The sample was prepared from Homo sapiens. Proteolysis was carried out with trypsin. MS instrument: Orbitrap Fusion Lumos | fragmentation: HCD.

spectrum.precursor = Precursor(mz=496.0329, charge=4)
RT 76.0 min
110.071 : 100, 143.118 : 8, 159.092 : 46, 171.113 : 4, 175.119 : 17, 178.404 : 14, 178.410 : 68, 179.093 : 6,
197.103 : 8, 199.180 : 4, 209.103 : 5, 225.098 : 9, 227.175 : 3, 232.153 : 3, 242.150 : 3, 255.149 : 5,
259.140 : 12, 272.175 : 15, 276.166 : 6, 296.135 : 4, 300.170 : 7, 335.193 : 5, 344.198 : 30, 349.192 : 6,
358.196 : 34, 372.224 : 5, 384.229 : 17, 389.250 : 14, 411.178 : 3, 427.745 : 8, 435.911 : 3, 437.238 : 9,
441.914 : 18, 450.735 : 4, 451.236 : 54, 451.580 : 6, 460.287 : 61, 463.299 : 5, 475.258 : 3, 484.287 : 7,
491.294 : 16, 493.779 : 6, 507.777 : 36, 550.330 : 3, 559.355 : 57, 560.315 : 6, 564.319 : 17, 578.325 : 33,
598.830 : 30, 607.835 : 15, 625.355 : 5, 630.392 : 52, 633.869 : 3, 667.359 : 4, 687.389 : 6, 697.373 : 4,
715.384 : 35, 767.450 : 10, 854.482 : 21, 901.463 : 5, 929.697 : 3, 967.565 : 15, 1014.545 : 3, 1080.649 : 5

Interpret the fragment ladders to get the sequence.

Charge 4+ and m/z 496.0329 put the neutral mass of the precursor at 1980.102 Da.

From the C-terminus, the y series, with water plus one proton (19.018) as its origin:
y1 175.119: +156.101 = R
y2 276.166: +101.047 = T
y3 389.250: +113.084 = L/I
y4 460.287: +71.037 = A
y5 559.355: +99.068 = V
y6 630.392: +71.037 = A
y7 767.450: +137.058 = H
y8 854.482: +87.032 = S
y9 967.565: +113.083 = L/I
y10 1080.649: +113.084 = L/I
MH+ minus the last y ion: 900.46 = a gap of unknown composition

In the b series, reading runs from the N-terminus and begins at a proton (1.007):
b1 491.294: +490.287 = W with the terminal +304.21
b2 578.325: +87.031 = S
b3 715.384: +137.059 = H
b4 901.463: +186.079 = W
b5 1014.545: +113.082 = L/I

Answer: the peptide is (tmtpro)-WSHWILSHAVALTR, with calculated mass 1980.102 Da. The masses do not tell L from I, so that choice is not read from the ladders.

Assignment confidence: 0.99
Peak labels: imm. H (110.071); AV-CO internal (143.118); imm. W (159.092); AV internal (171.113); y1 (175.119); SH-CO internal (197.103); IL-CO internal (199.180); HA internal (209.103); SH internal (225.098); IL internal (227.175); AVA internal (242.150); y2-NH3 (259.140); WI-CO internal (272.175); y2 (276.166); SHA internal (296.135); WI internal (300.170); b3-H2O 2+ (349.192); b3 2+ (358.196); y3-NH3 (372.224); y7 2+ (384.229); y3 (389.250); SHW internal (411.178); y8 2+ (427.745); b4 2+ (451.236); y4 (460.287); a1 (463.299); y9 2+ (484.287); b1 (491.294); b5 2+ (507.777); a2 (550.330); y5 (559.355); b2-H2O (560.315); b6 2+ (564.319); b2 (578.325); b7-H2O 2+ (598.830); b7 2+ (607.835); y11-NH3 2+ (625.355); y6 (630.392); y11 2+ (633.869); b8-H2O 2+ (667.359); a3 (687.389); b3-H2O (697.373); b3 (715.384); y7 (767.450); y8 (854.482); b4 (901.463); y9 (967.565); b5 (1014.545); y10 (1080.649)